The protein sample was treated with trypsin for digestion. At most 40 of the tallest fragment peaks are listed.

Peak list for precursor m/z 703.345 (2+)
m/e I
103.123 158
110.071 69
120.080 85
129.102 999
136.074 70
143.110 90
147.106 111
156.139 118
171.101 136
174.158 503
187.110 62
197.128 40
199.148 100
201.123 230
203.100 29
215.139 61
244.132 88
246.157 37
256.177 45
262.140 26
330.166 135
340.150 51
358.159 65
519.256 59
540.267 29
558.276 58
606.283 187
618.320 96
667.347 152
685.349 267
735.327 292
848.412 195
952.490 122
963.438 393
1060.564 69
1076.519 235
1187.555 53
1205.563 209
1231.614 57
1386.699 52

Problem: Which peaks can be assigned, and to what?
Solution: 963.438 -> y9, 735.327 -> y7, 1076.519 -> y10, 201.123 -> b2, 1205.563 -> y11, 848.412 -> y8, 606.283 -> y6, 330.166 -> b3, 358.159 -> int(ELD), 519.256 -> y5, 558.276 -> b5, 1187.555 -> y11-H2O, 340.150 -> int(ELD-H2O), 246.157 -> y2, 540.267 -> b5-H2O

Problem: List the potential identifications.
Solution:
1) SIELDIESGSEAR, probability 99%

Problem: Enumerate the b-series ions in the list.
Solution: b2, b3 and b5.

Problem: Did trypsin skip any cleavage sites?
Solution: Zero.